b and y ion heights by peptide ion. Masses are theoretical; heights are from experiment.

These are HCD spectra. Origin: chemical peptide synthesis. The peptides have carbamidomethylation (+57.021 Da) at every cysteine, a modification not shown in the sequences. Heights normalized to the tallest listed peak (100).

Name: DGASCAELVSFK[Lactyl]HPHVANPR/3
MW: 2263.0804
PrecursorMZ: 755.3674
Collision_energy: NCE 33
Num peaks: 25
173.056 30 b2
175.119 8 y1
244.093 26 b3
272.172 10 y2
331.125 8 b4
347.193 1 y6²⁺
386.215 4 y3
395.720 4 y7²⁺
457.252 12 y4
464.249 8 y8²⁺
556.320 9 y5
564.307 7 y9²⁺
637.841 10 y10²⁺
681.357 42 y11²⁺
693.379 9 y6
730.891 35 y12²⁺
787.434 25 y13²⁺
790.432 100 y7
851.955 26 y14²⁺
887.473 31 y15²⁺
927.491 33 y8
1127.607 8 y9
1274.675 7 y10
1361.707 18 y11
1460.776 6 y12

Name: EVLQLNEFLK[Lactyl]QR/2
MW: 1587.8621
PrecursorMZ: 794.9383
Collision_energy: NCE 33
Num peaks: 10
175.119 42 y1
229.118 100 b2
303.178 8 y2
342.202 80 b3
470.261 5 b4
503.294 10 y3
616.378 4 y4
763.446 9 y5
1006.532 34 y7
1119.616 20 y8

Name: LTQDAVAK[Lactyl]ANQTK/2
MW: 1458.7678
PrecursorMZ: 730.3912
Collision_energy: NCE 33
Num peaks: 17
147.113 4 y1
215.139 13 b2
248.160 11 y2
343.198 6 b3
376.219 9 y3
416.730 2 y7²⁺
458.225 10 b4
490.262 27 y4
529.262 7 b5
561.299 43 y5
628.330 3 b6
761.415 39 y6
832.452 100 y7
931.521 47 y8
1002.558 29 y9
1117.585 34 y10
1245.643 11 y11

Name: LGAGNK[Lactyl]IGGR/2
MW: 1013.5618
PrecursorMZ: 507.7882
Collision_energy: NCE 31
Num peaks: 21
171.113 70 b2
175.119 26 y1
232.140 11 y2
242.150 17 b3
289.162 100 y3
299.171 3 b4
301.685 5 y5²⁺
358.706 8 y6²⁺
387.217 10 y7²⁺
402.246 87 y4
413.214 10 b5
422.735 11 y8²⁺
451.246 15 y9²⁺
602.362 40 y5
613.330 9 b6
716.405 24 y6
726.414 3 b7
773.426 67 y7
783.436 1 b8
844.464 41 y8
901.485 80 y9

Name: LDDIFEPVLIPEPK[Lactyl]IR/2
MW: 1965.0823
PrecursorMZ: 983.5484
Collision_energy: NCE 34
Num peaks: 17
175.119 8 y1
229.118 9 b2
288.203 1 y2
344.145 45 b3
457.229 5 b4
585.372 30 y4
604.298 2 b5
714.414 1 y5
733.340 2 b6
811.467 66 y6
924.551 18 y7
1037.635 15 y8
1042.546 1 b9
1136.704 4 y9
1233.757 100 y10
1362.799 14 y11
1509.868 11 y12

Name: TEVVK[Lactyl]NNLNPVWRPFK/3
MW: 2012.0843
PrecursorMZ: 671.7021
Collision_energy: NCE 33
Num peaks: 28
147.113 15 y1
231.098 100 b2
294.181 3 y2
330.166 29 b3
372.200 1 b6²⁺
391.234 12 y3
429.234 2 b4
465.271 17 y7²⁺
485.764 1 b8²⁺
522.293 3 y8²⁺
547.335 14 y4
629.350 4 b5
692.878 9 y11²⁺
733.414 31 y5
743.393 2 b6
792.936 18 y12²⁺
832.483 10 y6
842.470 16 y13²⁺
857.436 5 b7
892.004 13 y14²⁺
929.536 99 y7
956.526 2 y15²⁺
970.520 2 b8
1043.578 43 y8
1156.663 9 y9
1270.705 8 y10
1384.748 13 y11
1584.865 3 y12